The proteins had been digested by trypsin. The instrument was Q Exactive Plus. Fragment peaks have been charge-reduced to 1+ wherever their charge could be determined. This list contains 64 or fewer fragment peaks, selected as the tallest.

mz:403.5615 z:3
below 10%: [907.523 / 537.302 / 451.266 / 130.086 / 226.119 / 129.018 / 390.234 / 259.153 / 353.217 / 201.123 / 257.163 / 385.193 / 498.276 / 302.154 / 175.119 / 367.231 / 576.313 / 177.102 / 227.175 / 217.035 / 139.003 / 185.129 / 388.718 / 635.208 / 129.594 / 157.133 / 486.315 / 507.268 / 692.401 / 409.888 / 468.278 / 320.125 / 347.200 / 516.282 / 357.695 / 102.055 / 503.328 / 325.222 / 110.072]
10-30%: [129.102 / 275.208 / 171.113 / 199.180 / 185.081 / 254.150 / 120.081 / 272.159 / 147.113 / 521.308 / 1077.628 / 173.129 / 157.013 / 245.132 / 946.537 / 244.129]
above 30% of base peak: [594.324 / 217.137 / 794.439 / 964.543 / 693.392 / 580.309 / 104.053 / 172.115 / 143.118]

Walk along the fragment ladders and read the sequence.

Precursor m/z = 403.5615, charge = 3+, neutral mass = 1207.663 Da.

y ladder (C-terminus first), start = water + proton (19.018):
y1 147.113: +128.095 = K
y2 275.208: +128.095 = K
y3 390.234: +115.026 = D
y4 537.302: +147.068 = F
y5 594.324: +57.022 = G
y6 693.392: +99.068 = V
y7 794.439: +101.047 = T
y8 907.523: +113.084 = L/I
y9 964.543: +57.020 = G
y10 1077.628: +113.085 = L/I
End of the y ladder to MH+: 131.04 = M

Start at 1.007 (a proton) and follow the b series from the N-terminus:
b2 245.132: +244.125 = maybe F + P, or L/I + M; order not shown
b3 302.154: +57.022 = G
b5 516.282: +214.128 = maybe L/I + T; order not shown

Assigned peptide MIGLTVGFDKK, theoretical mass 1207.663 Da. The steps do not tell L from I, so the letters chosen there are not shown by the ladders.

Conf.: firm
Interpreted peaks: 104.053 (immonium M), 120.081 (immonium F), 129.102 (y1-H2O), 129.594 (y2-NH3++), 130.086 (y1-NH3), 143.118 (IG-CO internal), 147.113 (y1), 171.113 (IG internal), 173.129 (TV-CO internal), 201.123 (TV internal), 217.137 (a2), 244.129 (DK internal), 245.132 (b2), 254.150 (GLT-H2O internal), 272.159 (GLT internal), 275.208 (y2), 302.154 (b3), 320.125 (GFD internal), 347.200 (y6++), 388.718 (y7-H2O++), 390.234 (y3), 498.276 (b5-H2O), 516.282 (b5), 537.302 (y4), 576.313 (y5-H2O), 594.324 (y5), 693.392 (y6), 794.439 (y7), 907.523 (y8), 946.537 (y9-H2O), 964.543 (y9), 1077.628 (y10)